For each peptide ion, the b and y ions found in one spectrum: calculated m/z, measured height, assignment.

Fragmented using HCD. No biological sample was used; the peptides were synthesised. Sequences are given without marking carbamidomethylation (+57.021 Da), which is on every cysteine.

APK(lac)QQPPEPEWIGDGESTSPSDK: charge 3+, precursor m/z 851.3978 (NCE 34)
1079.45|1.00 <y11>, 446.22|0.75 <y4>, 625.33|0.70 <b5>, 147.11|0.67 <y1>, 1174.57|0.32 <b10>,
948.48|0.32 <b8>, 497.27|0.27 <b4>, 721.34|0.21 <y7>

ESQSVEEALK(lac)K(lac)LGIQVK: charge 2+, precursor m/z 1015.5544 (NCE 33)
544.35|1.00 <y5>, 657.43|0.71 <y6>, 857.55|0.70 <y7>, 1057.66|0.56 <y8>, 1499.87|0.54 <y12>,
1241.78|0.41 <y10>, 1170.75|0.38 <y9>, 374.24|0.37 <y3>, 1370.83|0.28 <y11>, 147.11|0.24 <y1>,
487.32|0.21 <y4>, 246.18|0.21 <y2>, 432.17|0.17 <b4>, 345.14|0.16 <b3>, 860.36|0.13 <b8>,
1598.94|0.13 <y13>, 1685.97|0.10 <y14>, 217.08|0.08 <b2>, 531.24|0.06 <b5>, 1173.56|0.06 <b10>,
1373.68|0.05 <b11>, 789.33|0.05 <b7>, 660.28|0.04 <b6>

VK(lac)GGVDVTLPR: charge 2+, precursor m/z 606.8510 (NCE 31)
913.51|1.00 <y9>, 300.19|0.25 <b2>, 700.40|0.18 <y6>, 557.32|0.15 <y10²⁺>, 585.37|0.14 <y5>,
272.17|0.12 <y2>, 856.49|0.12 <y8>, 175.12|0.12 <y1>, 486.30|0.09 <y4>, 1113.63|0.05 <y10>,
414.23|0.05 <b4>, 357.21|0.04 <b3>, 799.47|0.04 <y7>, 385.26|0.03 <y3>, 628.33|0.01 <b6>,
727.40|0.01 <b7>, 513.30|0.01 <b5>, 293.19|0.01 <y5²⁺>, 457.26|0.01 <y9²⁺>, 941.53|0.01 <b9>,
828.45|0.01 <b8>, 1038.58|0.01 <b10>, 257.16|0.01 <b5²⁺>

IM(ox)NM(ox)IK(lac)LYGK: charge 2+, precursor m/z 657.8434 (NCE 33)
204.13|1.00 <y2>, 367.20|0.96 <y3>, 680.40|0.68 <y5>, 480.28|0.62 <y4>, 1054.56|0.51 <y8>,
793.48|0.42 <y6>, 261.13|0.41 <b2>, 375.17|0.36 <b3>, 522.21|0.28 <b4>, 147.11|0.25 <y1>,
940.52|0.16 <y7>, 601.30|0.13 <y9²⁺>, 397.24|0.09 <y6²⁺>, 1201.60|0.08 <y9>, 835.41|0.07 <b6>,
635.29|0.05 <b5>, 948.49|0.02 <b7>, 527.78|0.02 <y8²⁺>

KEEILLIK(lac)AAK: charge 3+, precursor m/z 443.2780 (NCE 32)
489.30|1.00 <y4>, 613.36|0.67 <b5>, 602.39|0.67 <y5>, 500.27|0.50 <b4>, 147.11|0.37 <y1>,
715.47|0.31 <y6>, 258.14|0.30 <b2>, 289.19|0.28 <y3>, 726.44|0.22 <b6>, 245.16|0.16 <y4²⁺>,
218.15|0.11 <y2>, 301.70|0.08 <y5²⁺>, 387.19|0.06 <b3>, 828.56|0.06 <y7>, 839.52|0.02 <b7>,
591.36|0.01 <b10²⁺>

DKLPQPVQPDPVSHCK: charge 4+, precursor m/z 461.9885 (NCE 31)
727.36|1.00 <y6>, 582.32|0.94 <b5>, 444.20|0.94 <y3>, 147.11|0.82 <y1>, 357.21|0.70 <b3>,
364.18|0.64 <y6²⁺>, 939.44|0.62 <y8>, 632.31|0.59 <y11²⁺>, 531.23|0.56 <y4>, 470.22|0.51 <y8²⁺>,
453.76|0.44 <b8²⁺>, 454.27|0.42 <b4>, 340.19|0.38 <b6²⁺>, 630.30|0.30 <y5>, 307.14|0.27 <y2>,
291.67|0.25 <b5²⁺>, 244.13|0.23 <b2>, 608.32|0.20 <b11²⁺>, 842.38|0.17 <y7>, 313.82|0.17 <y8³⁺>,
227.64|0.16 <b4²⁺>, 778.45|0.10 <b7>, 679.38|0.07 <b6>, 534.25|0.07 <y9²⁺>, 696.34|0.06 <y12²⁺>,
389.73|0.05 <b7²⁺>, 421.69|0.05 <y7²⁺>, 266.12|0.05 <y4²⁺>, 566.95|0.04 <b15³⁺>, 577.31|0.04 <y15³⁺>,
1067.49|0.03 <y9>, 421.88|0.02 <y11³⁺>, 583.78|0.02 <y10²⁺>, 801.41|0.01 <y14²⁺>

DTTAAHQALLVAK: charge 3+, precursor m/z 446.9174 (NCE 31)
299.14|1.00 <b6²⁺>, 147.11|0.55 <y1>, 561.84|0.31 <y11²⁺>, 511.31|0.19 <y10²⁺>, 218.15|0.18 <y2>,
217.08|0.18 <b2>, 742.48|0.11 <y7>, 614.42|0.10 <y6>, 440.27|0.10 <y8²⁺>, 317.22|0.10 <y3>,
475.79|0.08 <y9²⁺>, 543.39|0.06 <y5>, 879.54|0.05 <y8>, 159.11|0.04 <y3²⁺>, 272.20|0.02 <y5²⁺>,
215.65|0.01 <y4²⁺>, 455.22|0.01 <b9²⁺>, 460.20|0.01 <b5>

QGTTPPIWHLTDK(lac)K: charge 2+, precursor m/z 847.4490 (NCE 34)
1306.72|1.00 <y10>, 347.23|0.76 <y2>, 653.86|0.70 <y10²⁺>, 1209.66|0.50 <y9>, 813.45|0.43 <y6>,
999.53|0.40 <y7>, 147.11|0.38 <y1>, 676.39|0.29 <y5>, 605.33|0.19 <y9²⁺>, 186.09|0.19 <b2>,
563.30|0.15 <y4>, 287.14|0.15 <b3>, 462.26|0.10 <y3>, 388.18|0.09 <b4>, 1407.76|0.08 <y11>,
1112.61|0.08 <y8>

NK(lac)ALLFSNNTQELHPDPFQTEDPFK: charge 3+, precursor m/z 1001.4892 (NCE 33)
315.17|1.00 <b2>, 386.20|0.65 <b3>, 391.23|0.52 <y3>, 1320.61|0.49 <y11>, 1108.53|0.42 <y9>,
147.11|0.27 <y1>, 499.29|0.24 <b4>, 736.35|0.16 <y6>, 1252.59|0.13 <y21²⁺>, 1184.58|0.13 <b20²⁺>,
1196.05|0.12 <y20²⁺>, 1344.65|0.12 <y23²⁺>, 1457.67|0.11 <y12>, 506.26|0.11 <y4>, 1122.51|0.10 <y19²⁺>,
294.18|0.09 <y2>, 612.37|0.08 <b5>, 635.30|0.08 <y5>

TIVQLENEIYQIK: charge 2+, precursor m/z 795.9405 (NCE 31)
215.14|1.00 <b2>, 147.11|0.43 <y1>, 1149.61|0.42 <y9>, 551.32|0.34 <y4>, 1036.53|0.32 <y8>,
314.21|0.32 <b3>, 442.27|0.19 <b4>, 907.49|0.17 <y7>, 1277.67|0.16 <y10>, 388.26|0.16 <y3>,
1376.74|0.12 <y11>, 260.20|0.10 <y2>, 454.25|0.07 <y7²⁺>, 664.40|0.06 <y5>, 927.48|0.05 <b8>,
793.45|0.04 <y6>, 555.35|0.04 <b5>, 798.44|0.04 <b7>, 1203.63|0.04 <b10>, 639.34|0.03 <y10²⁺>,
745.42|0.01 <y12²⁺>, 1444.77|0.01 <b12>, 1040.56|0.01 <b9>

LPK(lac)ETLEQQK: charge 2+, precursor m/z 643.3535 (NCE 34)
586.81|1.00 <y9²⁺>, 1075.56|0.30 <y8>, 875.45|0.26 <y7>, 746.40|0.16 <y6>, 147.11|0.13 <y1>,
411.26|0.12 <b3>, 641.35|0.10 <b5>, 532.27|0.09 <y4>, 275.17|0.09 <y2>, 883.48|0.07 <b7>,
645.36|0.07 <y5>, 1172.62|0.06 <y9>, 211.14|0.06 <b2>, 403.23|0.05 <y3>, 540.30|0.04 <b4>,
538.29|0.04 <y8²⁺>, 754.43|0.03 <b6>, 1011.54|0.03 <b8>

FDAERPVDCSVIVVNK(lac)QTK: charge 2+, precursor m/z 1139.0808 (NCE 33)
930.43|1.00 <b8>, 147.11|0.83 <y1>, 690.38|0.69 <y5>, 789.45|0.50 <y6>, 576.34|0.36 <y4>,
248.16|0.35 <y2>, 376.22|0.25 <y3>, 619.28|0.24 <b5>, 888.51|0.18 <y7>, 815.40|0.14 <b7>,
1001.60|0.13 <y8>

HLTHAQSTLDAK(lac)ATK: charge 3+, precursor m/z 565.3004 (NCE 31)
344.68|1.00 <b6²⁺>, 1006.54|0.82 <y9>, 705.38|0.50 <y6>, 560.29|0.49 <b5>, 245.13|0.48 <b4²⁺>,
147.11|0.43 <y1>, 248.16|0.42 <y2>, 590.35|0.39 <y5>, 818.46|0.35 <y7>, 280.65|0.27 <b5²⁺>,
251.15|0.26 <b2>, 489.26|0.23 <b4>, 388.20|0.22 <b7²⁺>, 919.51|0.22 <y8>, 723.87|0.21 <b13²⁺>,
688.35|0.18 <b12²⁺>, 688.35|0.18 <b6>, 722.38|0.12 <y13²⁺>, 1205.64|0.12 <y11>, 352.20|0.12 <b3>,
778.92|0.12 <y14²⁺>, 319.20|0.11 <y3>, 552.78|0.08 <b10²⁺>, 438.72|0.06 <b8²⁺>, 588.29|0.06 <b11²⁺>,
519.31|0.06 <y4>, 876.43|0.05 <b8>, 1134.60|0.04 <y10>, 671.85|0.03 <y12²⁺>, 1175.58|0.02 <b11>,
260.16|0.02 <y4²⁺>, 1104.54|0.01 <b10>, 1375.70|0.01 <b12>

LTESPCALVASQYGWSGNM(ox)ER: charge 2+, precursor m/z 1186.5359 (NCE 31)
1401.59|1.00 <y12>, 1330.55|0.74 <y11>, 952.39|0.61 <y8>, 709.29|0.50 <y6>, 1500.65|0.49 <y13>,
1115.46|0.48 <y9>, 622.26|0.34 <y5>, 622.26|0.34 <y10²⁺>, 175.12|0.33 <y1>, 1243.52|0.26 <y10>,
215.14|0.25 <b2>, 1613.74|0.17 <y14>, 895.37|0.16 <y7>, 431.21|0.15 <b4>, 304.16|0.11 <y2>,
528.27|0.10 <b5>, 565.24|0.07 <y4>, 451.20|0.07 <y3>, 344.18|0.06 <b3>, 1684.77|0.04 <y15>,
1477.70|0.02 <b14>, 971.49|0.02 <b9>, 1129.56|0.01 <b11>, 688.30|0.01 <b6>